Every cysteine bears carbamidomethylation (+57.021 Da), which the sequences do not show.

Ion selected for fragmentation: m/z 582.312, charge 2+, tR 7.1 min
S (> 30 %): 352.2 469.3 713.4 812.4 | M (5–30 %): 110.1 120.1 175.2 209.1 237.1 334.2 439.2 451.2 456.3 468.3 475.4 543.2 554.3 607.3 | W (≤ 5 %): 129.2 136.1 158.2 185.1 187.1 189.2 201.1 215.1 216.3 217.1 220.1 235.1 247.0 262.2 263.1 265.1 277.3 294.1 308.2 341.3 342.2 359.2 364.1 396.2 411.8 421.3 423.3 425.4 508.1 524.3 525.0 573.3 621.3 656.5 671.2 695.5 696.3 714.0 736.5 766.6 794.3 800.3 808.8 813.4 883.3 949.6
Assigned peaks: 110.1 -> Imm-H, 175.2 -> y1, 187.1 -> a2, 215.1 -> b2, 262.2 -> y2, 334.2 -> b3-H2O, 342.2 -> y3-NH3, 352.2 -> b3, 359.2 -> y3, 423.3 -> a4, 439.2 -> y4-NH3, 451.2 -> b4, 456.3 -> y4, 475.4 -> y9²⁺, 543.2 -> y5, 573.3 -> prec-H2O²⁺, 621.3 -> b6, 713.4 -> y7, 812.4 -> y8, 813.4 -> y8+i, 949.6 -> y9
Interpretation: DVHVGLSPPSR
Conf.: high, 99%
PTMs: none | Chemical formula: C50H82N16O16 | Theoretical neutral mass: 1162.6095 Da | Intensity explained: 60% | Observed mass: 1162.609 Da

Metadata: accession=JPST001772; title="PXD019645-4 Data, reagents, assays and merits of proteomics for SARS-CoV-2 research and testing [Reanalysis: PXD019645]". Digested with trypsin. Instrument: Orbitrap Fusion Lumos. Fragment m/z values are accurate only to about 0.5.